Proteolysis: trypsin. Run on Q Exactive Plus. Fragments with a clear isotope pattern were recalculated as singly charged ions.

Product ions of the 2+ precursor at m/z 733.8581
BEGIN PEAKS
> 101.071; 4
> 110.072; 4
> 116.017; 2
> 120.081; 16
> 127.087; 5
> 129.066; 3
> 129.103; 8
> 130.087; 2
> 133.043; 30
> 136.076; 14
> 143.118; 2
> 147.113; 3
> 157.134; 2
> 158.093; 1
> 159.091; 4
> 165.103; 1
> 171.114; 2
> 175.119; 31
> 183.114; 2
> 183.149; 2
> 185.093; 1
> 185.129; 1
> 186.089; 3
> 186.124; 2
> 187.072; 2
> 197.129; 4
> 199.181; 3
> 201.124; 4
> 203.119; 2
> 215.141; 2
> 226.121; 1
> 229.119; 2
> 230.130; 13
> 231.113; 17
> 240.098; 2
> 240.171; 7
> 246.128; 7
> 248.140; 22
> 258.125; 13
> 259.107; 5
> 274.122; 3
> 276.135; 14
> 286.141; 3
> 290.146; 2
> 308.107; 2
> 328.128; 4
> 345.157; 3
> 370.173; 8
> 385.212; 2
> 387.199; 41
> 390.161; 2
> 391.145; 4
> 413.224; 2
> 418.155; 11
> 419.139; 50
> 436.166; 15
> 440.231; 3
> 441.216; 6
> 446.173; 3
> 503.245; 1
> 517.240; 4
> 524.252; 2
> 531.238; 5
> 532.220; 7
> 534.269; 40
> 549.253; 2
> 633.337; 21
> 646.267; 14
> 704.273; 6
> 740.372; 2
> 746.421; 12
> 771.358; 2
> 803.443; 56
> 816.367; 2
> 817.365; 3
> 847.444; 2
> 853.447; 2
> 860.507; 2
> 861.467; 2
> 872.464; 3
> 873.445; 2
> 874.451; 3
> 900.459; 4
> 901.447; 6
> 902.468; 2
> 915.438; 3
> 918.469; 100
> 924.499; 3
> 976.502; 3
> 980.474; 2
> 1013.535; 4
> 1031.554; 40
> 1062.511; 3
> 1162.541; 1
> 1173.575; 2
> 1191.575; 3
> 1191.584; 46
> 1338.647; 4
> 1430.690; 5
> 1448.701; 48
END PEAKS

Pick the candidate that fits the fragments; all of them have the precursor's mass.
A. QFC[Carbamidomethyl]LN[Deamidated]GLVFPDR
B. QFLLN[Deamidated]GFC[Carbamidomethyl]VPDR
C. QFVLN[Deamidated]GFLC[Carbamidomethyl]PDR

Select A (QFC[Carbamidomethyl]LN[Deamidated]GLVFPDR). Series b and y, matched ions: 14 for A, 6 for B and 6 for C.

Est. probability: 0.99
Fragment annotation:
  918.469 y(8)
  803.443 y(7)
  419.139 b(3)-17
  1191.584 y(10)
  387.199 y(3)
  534.269 y(4)
  1031.554 y(9)
  175.119 y(1)
  133.043 immonium C(cam)
  248.140 a(2)
  633.337 y(5)
  120.081 immonium F
  436.166 b(3)
  646.267 b(5)-18
  276.135 b(2)
  258.125 b(2)-18
  746.421 y(6)
  418.155 b(3)-18
  370.173 y(3)-17
  246.128 internal-C[Carbamidomethyl]L-28
  532.220 b(4)-17
  901.447 y(8)-17
  704.273 b(6)-17
  259.107 b(2)-17
  531.238 b(4)-18
  101.071 a(1)
  900.459 y(8)-18
  1013.535 y(9)-18
  517.240 y(4)-17
  201.124 internal-LN[Deamidated]-28
  1338.647 y(11)
  446.173 internal-C[Carbamidomethyl]LN[Deamidated]G
  274.122 internal-C[Carbamidomethyl]L
  286.141 internal-LN[Deamidated]G
  915.438 b(8)-18
  1062.511 b(9)-18
  290.146 y(2)
  549.253 b(4)
  143.118 internal-GL-28
  229.119 internal-LN[Deamidated]
  171.114 internal-GL
  385.212 internal-N[Deamidated]GLV
  308.107 internal-FC[Carbamidomethyl]
  816.367 b(7)-18
  1173.575 y(10)-18
  158.093 y(1)-17